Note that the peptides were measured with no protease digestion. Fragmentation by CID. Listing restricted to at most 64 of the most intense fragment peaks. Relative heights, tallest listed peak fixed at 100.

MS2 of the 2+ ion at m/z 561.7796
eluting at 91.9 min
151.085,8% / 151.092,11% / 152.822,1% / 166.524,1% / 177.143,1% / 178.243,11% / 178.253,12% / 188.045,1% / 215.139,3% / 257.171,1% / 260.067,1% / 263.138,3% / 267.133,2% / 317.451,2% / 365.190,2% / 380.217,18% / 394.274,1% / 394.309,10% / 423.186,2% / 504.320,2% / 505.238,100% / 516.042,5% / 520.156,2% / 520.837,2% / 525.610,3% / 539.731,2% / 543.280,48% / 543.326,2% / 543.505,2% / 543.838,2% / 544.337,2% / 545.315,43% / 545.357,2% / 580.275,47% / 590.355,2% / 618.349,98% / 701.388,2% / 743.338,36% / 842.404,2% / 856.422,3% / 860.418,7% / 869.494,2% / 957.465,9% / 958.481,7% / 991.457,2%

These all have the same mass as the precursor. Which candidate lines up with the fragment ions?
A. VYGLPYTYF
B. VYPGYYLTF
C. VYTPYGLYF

Selected: B, VYPGYYLTF.

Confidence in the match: 0.99
Ions assigned:
b2: 263.14
y2: 267.13
y3: 380.22
y4: 543.28
b5: 580.28
b6: 743.34
y7-H2O: 842.40
b7: 856.42
y7: 860.42
b8: 957.47